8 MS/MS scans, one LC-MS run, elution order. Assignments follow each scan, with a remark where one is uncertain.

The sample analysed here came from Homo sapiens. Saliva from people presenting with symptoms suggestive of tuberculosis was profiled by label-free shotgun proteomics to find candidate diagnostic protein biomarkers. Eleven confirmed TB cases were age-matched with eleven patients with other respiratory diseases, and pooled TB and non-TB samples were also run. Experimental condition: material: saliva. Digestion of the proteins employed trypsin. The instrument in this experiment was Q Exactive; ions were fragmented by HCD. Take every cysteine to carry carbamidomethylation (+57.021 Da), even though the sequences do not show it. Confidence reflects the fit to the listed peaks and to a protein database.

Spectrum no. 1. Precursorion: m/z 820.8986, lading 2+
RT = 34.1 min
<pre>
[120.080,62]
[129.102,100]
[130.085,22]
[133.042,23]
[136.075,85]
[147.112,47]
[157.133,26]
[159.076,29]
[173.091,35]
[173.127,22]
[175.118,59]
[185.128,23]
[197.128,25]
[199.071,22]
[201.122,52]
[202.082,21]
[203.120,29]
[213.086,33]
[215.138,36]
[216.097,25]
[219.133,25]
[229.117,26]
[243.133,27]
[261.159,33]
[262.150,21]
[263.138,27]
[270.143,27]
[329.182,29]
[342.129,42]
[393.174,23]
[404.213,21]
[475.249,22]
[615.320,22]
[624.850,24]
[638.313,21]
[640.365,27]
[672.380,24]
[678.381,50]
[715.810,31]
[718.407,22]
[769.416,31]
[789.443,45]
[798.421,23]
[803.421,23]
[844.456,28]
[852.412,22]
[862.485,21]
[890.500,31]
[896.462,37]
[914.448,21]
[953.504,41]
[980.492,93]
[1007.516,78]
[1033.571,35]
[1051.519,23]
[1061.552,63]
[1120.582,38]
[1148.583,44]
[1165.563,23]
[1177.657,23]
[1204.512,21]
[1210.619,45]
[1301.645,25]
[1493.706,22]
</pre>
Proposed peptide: FSGSNSGNTATLT[Formyl]ISR
Probability correct: 40%
Close rivals: FSGSNSGNTAT[Formyl]LTISR - 40%; FSGSNSGNTATLTIS[Formyl]R - 5%
These differ only in where the modification sits.
Fragment assignments (top candidate): y1 175.118 | y2 262.150 | y6 718.407 | y7 789.443 | y10 1061.552 | y11 1148.583 | y15 1493.706 | immonium F 120.080

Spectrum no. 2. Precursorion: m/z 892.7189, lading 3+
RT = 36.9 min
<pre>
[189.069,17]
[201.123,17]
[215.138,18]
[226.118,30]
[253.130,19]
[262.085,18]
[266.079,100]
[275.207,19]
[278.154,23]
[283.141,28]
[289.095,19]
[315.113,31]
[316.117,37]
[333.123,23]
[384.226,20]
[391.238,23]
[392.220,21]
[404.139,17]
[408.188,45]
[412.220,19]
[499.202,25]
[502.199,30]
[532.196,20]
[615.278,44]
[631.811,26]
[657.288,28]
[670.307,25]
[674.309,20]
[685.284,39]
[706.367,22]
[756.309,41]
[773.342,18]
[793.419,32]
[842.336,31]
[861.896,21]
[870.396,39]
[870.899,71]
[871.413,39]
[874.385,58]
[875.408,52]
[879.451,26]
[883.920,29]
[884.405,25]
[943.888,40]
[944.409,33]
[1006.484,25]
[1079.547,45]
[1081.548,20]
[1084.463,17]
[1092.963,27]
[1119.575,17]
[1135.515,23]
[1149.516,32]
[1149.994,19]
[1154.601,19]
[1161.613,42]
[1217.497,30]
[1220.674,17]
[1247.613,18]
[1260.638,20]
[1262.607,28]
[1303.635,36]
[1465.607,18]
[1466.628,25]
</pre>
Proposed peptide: GMVCQEHSCKPGQVCQPSGGILSC
Probability correct: 80%
Close rivals: none
Fragment assignments: y2 266.079 | y16 2+ 874.385 | b2 189.069 | b7 842.336 | b10 1217.497 | b16 2+ 943.888 | b20 2+ 1092.963 | b21 2+ 1149.516 | b20-NH3 2+ 1084.463

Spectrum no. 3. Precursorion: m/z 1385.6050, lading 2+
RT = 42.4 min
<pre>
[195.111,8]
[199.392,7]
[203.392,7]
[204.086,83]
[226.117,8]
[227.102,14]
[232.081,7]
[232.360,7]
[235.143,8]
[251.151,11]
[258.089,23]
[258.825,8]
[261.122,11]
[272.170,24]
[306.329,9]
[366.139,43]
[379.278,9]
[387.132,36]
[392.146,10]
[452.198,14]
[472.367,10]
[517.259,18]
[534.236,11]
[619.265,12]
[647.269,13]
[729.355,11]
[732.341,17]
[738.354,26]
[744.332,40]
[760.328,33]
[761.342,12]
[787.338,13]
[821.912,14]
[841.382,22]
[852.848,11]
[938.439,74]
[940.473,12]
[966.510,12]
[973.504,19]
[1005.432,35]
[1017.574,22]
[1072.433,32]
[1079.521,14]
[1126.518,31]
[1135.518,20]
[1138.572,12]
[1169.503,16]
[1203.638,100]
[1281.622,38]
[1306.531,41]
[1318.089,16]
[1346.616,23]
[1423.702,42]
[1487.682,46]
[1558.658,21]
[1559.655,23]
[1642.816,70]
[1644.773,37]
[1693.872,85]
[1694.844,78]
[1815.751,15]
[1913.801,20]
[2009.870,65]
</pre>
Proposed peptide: CPEPYLPPPCPPEHCPPPPCQDK with an M+1 precursor
Probability correct: 90%
Close rivals: none
Fragment assignments: y5 647.269 | y6 744.332 | y7 841.382 | y8 938.439 | y13 1558.658 | y15 1815.751 | y17 2009.870 | y17 2+ 1005.432 | b2 258.089 | b3 387.132 | b6 760.328 | y13 M+1 1559.655

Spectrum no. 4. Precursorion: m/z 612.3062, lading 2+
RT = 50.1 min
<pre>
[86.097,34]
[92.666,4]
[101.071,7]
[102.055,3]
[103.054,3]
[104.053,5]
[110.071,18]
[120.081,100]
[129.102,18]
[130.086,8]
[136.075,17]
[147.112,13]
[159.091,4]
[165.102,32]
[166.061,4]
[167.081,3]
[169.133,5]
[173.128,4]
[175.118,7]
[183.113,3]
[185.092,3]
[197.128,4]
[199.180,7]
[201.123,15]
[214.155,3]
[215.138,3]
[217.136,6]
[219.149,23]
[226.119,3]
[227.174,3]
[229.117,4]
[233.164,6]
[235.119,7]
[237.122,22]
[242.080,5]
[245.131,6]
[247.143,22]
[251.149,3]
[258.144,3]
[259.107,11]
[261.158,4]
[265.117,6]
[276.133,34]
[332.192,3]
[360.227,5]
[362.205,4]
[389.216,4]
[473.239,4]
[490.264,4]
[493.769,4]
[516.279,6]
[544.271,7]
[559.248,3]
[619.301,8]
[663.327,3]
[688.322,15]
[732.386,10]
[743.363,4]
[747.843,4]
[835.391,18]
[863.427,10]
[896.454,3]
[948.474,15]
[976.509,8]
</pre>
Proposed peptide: FQLFGSPS[Formyl]GQK
Probability correct: 60%
Close rivals: FQLFGS[Formyl]PSGQK - 25%
These differ only in where the modification sits.
Fragment assignments (top candidate): y1 147.112 | y3 332.192 | y5 544.271 | y7 688.322 | y8 835.391 | y9 948.474 | b2 276.133 | b3 389.216 | y1-H2O 129.102 | y1-NH3 130.086 | y2-NH3 258.144 | b2-NH3 259.107 | int(SP-H2O) 167.081 | int(SP) 185.092 | int(LF-CO) 233.164 | int(LF) 261.158 | immonium L/I 86.097 | immonium Q 101.071 | immonium F 120.081

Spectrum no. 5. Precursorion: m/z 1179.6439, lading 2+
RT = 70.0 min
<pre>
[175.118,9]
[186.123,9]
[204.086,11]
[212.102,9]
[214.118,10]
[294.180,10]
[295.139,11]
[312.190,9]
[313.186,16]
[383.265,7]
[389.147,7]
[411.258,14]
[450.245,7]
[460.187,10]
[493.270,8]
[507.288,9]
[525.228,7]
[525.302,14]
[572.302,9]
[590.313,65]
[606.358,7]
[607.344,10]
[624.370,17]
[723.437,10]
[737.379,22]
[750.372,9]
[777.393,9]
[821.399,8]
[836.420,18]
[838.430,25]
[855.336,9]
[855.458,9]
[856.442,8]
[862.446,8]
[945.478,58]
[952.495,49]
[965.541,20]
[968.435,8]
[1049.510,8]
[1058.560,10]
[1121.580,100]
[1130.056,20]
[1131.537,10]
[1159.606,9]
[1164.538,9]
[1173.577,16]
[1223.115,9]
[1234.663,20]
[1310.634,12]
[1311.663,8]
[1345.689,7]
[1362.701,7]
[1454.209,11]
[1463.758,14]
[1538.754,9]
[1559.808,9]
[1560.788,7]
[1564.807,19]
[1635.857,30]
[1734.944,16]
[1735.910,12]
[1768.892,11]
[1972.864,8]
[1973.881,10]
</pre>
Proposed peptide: VVNPTLVATTQIPSVTFPSASTK
Probability correct: 99%
Close rivals: none
Fragment assignments: y6 590.313 | y7 737.379 | y8 838.430 | y11 1121.580 | y12 1234.663 | y14 1463.758 | y15 1564.807 | y16 1635.857 | b3 313.186 | b6 624.370 | b7 723.437 | y6-H2O 572.302 | y8-NH3 821.399 | y13-NH3 1345.689 | b6-H2O 606.358 | b6-NH3 607.344 | int(VN-CO) 186.123 | int(NP) 212.102 | int(VN) 214.118 | int(PTL-H2O) 294.180 | int(PTL) 312.190 | int(PTLV) 411.258

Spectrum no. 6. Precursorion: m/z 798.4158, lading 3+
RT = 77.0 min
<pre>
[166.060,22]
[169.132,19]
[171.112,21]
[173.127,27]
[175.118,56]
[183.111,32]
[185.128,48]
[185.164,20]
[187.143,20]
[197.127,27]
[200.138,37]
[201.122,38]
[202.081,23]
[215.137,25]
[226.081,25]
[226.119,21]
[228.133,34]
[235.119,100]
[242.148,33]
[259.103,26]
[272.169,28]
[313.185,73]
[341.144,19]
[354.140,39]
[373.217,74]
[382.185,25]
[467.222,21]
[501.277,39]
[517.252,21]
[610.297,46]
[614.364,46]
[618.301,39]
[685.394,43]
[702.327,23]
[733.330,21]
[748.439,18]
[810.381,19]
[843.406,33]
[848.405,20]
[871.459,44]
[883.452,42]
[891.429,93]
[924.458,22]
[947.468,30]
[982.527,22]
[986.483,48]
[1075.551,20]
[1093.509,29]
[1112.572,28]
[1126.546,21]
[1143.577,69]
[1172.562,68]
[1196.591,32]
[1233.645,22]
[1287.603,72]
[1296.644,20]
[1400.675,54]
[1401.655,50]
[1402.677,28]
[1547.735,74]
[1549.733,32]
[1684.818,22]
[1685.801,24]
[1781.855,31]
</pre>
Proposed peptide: ALQVTVPHFLDWS[Formyl]GEALQPTR
Probability correct: 90%
Close rivals: none
Fragment assignments: y1 175.118 | y3 373.217 | y4 501.277 | y5 614.364 | y6 685.394 | y8 871.459 | y9 986.483 | y10 1172.562 | y11 1287.603 | y12 1400.675 | y13 1547.735 | y14 1684.818 | y15 1781.855 | y15 2+ 891.429 | b2 185.128 | b3 313.185 | int(PHF) 382.185 | int(PHFLD) 610.297

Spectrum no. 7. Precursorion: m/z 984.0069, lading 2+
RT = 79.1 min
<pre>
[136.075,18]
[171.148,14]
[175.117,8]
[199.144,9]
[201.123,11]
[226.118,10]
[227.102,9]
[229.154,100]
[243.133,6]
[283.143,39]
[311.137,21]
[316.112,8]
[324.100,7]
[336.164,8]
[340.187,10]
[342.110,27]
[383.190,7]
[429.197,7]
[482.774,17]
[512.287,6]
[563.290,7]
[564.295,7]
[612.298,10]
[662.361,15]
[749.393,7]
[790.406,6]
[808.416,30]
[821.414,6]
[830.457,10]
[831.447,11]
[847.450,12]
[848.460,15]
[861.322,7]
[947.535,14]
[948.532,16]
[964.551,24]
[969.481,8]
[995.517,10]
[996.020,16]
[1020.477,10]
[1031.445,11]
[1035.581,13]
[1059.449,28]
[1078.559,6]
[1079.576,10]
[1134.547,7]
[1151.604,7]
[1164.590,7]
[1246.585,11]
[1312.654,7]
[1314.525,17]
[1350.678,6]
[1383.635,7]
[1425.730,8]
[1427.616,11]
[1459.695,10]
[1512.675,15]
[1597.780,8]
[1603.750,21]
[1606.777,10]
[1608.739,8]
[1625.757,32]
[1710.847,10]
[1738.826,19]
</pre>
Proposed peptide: EEGLILFDQ[Deamidated]IPVSSGFSK
Probability correct: 40%
Close rivals: EEGLILFDQIPVSSGFSK with an M+1 precursor - 5%
Deamidation and a 13C precursor both add about 1 Da.
Fragment assignments (top candidate): y6 612.298 | y8 808.416 | y12 1312.654 | y13 1425.730 | b3 316.112 | b4 429.197 | y8-H2O 790.406

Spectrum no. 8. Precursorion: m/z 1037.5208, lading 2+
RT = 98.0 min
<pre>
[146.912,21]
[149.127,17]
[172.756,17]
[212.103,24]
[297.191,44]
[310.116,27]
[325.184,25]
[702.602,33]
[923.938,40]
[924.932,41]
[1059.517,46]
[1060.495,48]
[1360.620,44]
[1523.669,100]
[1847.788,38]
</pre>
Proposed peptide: IIPGGIYN[Deamidated]ADLNDEWVQR
Probability correct: 35%
Close rivals: IIPGGIYNADLN[Deamidated]DEWVQR - 15%; IIPGGIYNADLNDEWVQ[Deamidated]R - 5%
These differ only in where the modification sits.
Fragment assignments (top candidate): y8 1059.517 | y11 1360.620 | y12 1523.669 | int(PGG) 212.103